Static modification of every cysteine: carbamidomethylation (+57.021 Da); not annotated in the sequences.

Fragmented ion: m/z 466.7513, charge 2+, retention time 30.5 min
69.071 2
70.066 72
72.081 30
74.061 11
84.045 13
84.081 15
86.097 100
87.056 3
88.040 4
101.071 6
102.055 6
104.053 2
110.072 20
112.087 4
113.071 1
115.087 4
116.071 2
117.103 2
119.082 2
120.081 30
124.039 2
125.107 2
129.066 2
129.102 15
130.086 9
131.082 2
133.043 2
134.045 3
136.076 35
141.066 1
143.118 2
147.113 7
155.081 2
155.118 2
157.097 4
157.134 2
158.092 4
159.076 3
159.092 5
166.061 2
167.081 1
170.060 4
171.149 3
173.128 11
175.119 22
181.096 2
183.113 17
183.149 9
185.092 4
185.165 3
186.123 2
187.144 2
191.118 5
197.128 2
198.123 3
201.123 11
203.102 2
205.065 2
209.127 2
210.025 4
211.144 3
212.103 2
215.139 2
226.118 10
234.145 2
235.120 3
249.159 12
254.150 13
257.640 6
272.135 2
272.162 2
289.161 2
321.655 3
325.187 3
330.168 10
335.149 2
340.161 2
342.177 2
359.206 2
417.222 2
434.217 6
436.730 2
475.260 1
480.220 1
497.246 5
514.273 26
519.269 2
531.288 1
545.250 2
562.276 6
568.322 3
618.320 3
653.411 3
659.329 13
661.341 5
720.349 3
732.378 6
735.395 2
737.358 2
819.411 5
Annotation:
ion	m/z
y1	175.119
y2	289.161
y3	417.222
y4	514.273
y4++	257.640
y5	661.341
y6	732.378
y7	819.411
b2	201.123
b3	272.162
y1-NH3	158.092
y2-NH3	272.135
y4-NH3	497.246
b2-H2O	183.113
b3-H2O	254.150
a2	173.128
internal SA-CO	131.082
internal SA-H2O	141.066
internal SA	159.076
internal PQ-CO	198.123
internal PQ	226.118
internal PQN	340.161
imm(P)	70.066
imm(Q-NH3)	84.045
imm(L/I)	86.097
imm(N)	87.056
imm(Q)	101.071
imm(R-NH3)	112.087
imm(F)	120.081
Match: LSAFPQNR
How sure: 0.99
PTMs: none; Elemental formula: C41H65N13O12; Theoretical neutral mass: 931.4876 Da; Error: +0.5 ppm; Backbone bonds with an ion: 7 of 7; Organism: Ovis aries; Observed mass: 931.488 Da

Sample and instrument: The specimen is from Ovis aries. Proteins were proteolysed with trypsin. The data come from Q Exactive Plus.